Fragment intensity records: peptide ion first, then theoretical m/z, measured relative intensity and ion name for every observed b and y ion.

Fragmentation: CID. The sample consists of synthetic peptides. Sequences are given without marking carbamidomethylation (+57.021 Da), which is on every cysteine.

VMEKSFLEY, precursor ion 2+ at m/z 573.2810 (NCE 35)
[182.081,260] "y1"
[231.116,120] "b2"
[311.124,90] "y2"
[360.159,60] "b3"
[418.223,20] "b7²⁺"
[424.208,50] "y3"
[482.744,320] "b8²⁺"
[488.254,80] "b4"
[523.747,50] "y8²⁺"
[658.308,90] "y5"
[722.354,70] "b6"
[786.403,100] "y6"
[835.438,380] "b7"
[915.446,540] "y7"
[964.481,1000] "b8"
[1046.486,40] "y8"

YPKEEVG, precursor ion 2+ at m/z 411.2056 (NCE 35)
[175.108,50] "y2"
[261.123,40] "b2"
[324.155,30] "b5²⁺"
[329.674,150] "y6²⁺"
[373.690,1000] "b6²⁺"
[389.218,10] "b3"
[518.261,20] "b4"
[561.288,150] "y5"
[647.304,260] "b5"
[658.341,250] "y6"
[746.372,90] "b6"

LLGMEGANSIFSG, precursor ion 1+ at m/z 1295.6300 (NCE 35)
[415.237,10] "b4"
[544.280,40] "b5"
[601.301,20] "b6"
[624.299,51] "y6"
[672.339,141] "b7"
[695.336,40] "y7"
[752.357,172] "y8"
[786.381,242] "b8"
[873.413,323] "b9"
[881.400,172] "y9"
[986.498,1000] "b10"
[1012.440,51] "y10"
[1069.462,505] "y11"
[1133.566,626] "b11"
[1182.546,40] "y12"
[1220.598,596] "b12"

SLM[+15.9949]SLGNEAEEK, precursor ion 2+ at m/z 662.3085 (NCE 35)
[276.155,30] "y2"
[348.159,80] "b3"
[405.198,50] "y3"
[435.191,30] "b4"
[476.235,60] "y4"
[548.275,210] "b5"
[562.250,540] "y10²⁺"
[605.278,120] "y5"
[618.792,20] "y11²⁺"
[719.321,170] "y6"
[776.342,1000] "y7"
[848.382,70] "b8"
[889.426,80] "y8"
[919.419,30] "b9"
[976.458,310] "y9"
[1048.462,120] "b10"
[1123.494,60] "y10"
[1177.504,40] "b11"

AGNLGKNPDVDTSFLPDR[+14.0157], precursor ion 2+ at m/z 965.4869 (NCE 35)
[356.193,50] "b4"
[401.214,90] "y3"
[413.214,60] "b5"
[514.298,60] "y4"
[541.309,70] "b6"
[635.307,20] "b13²⁺"
[638.314,180] "y11²⁺"
[655.352,270] "b7"
[661.367,40] "y5"
[695.336,10] "y12²⁺"
[748.399,60] "y6"
[752.405,20] "b8"
[759.383,100] "y13²⁺"
[787.894,110] "y14²⁺"
[813.910,10] "b16²⁺"
[844.436,90] "y15²⁺"
[849.446,360] "y7"
[867.432,120] "b9"
[901.458,140] "y16²⁺"
[929.968,50] "y17²⁺"
[1063.542,230] "y9"
[1081.527,180] "b11"
[1178.569,50] "y10"
[1182.575,10] "b12"
[1269.607,10] "b13"
[1275.622,1000] "y11"
[1389.664,540] "y12"
[1416.675,30] "b14"
[1517.759,20] "y13"
[1529.759,120] "b15"
[1574.781,60] "y14"
[1741.839,70] "b17"

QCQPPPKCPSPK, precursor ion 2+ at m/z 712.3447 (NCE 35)
[289.096,167] "b2"
[417.155,222] "b3"
[428.250,56] "y4"
[504.271,389] "y9²⁺"
[588.281,111] "y5"
[648.315,167] "y11²⁺"
[813.429,56] "y7"
[910.482,278] "y8"
[1007.534,1000] "y9"